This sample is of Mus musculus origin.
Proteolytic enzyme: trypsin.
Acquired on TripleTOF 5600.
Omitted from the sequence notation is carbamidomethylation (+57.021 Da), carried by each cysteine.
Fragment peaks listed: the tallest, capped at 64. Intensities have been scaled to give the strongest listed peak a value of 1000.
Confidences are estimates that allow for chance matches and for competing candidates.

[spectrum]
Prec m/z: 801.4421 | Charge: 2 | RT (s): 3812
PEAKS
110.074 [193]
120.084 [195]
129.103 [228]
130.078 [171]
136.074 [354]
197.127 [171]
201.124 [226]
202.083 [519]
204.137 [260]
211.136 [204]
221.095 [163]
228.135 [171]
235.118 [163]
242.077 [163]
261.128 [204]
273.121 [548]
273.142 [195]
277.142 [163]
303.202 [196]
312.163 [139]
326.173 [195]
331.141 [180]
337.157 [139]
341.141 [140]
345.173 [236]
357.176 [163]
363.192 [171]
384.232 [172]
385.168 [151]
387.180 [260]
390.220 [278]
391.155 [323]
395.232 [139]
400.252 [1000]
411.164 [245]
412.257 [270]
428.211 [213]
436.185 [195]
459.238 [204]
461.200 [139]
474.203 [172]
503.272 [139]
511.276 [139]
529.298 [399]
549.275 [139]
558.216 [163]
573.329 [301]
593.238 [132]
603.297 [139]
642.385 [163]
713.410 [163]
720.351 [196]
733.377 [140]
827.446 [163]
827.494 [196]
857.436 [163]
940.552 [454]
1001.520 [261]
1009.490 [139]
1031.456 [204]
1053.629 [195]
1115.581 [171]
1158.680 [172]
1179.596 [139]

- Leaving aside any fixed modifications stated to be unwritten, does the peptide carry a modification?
  No, there is none to report.

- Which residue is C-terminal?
  K, that is, lysine.

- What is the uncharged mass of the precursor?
  1600.870 Da, which is the difference m/z − 1.00728 multiplied by 2.

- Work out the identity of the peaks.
  204.137 [y2 +GK], 303.202 [y3 +V], 400.252 [y4 +P], 529.298 [y5 +E], 642.385 [y6 +L], 713.410 [y7 +A], 827.446 [y8 +N], 940.552 [y9 +I], 1053.629 [y10 +L], 202.083 [b2 +SN], 273.121 [b3 +A], 436.185 [b4 +Y], 549.275 [b5 +I], 129.103 [y1-H2O], 326.173 [EPV internal], 412.257 [LINA internal], 136.074 [immonium Y]

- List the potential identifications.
  SNAYILINALEPVGK (0.99)

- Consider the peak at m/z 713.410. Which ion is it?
  The peak at m/z 713.410 comes from y7, that is, the last 7 residues (ALEPVGK), charge 1+.

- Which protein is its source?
  Mage-g2 (Nscme3l, Q99PB1), residues 139 to 153.

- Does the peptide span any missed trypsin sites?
  The peptide contains none.

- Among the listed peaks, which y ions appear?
  y2, y3, y4, y5, y6, y7, y8, y9 and y10.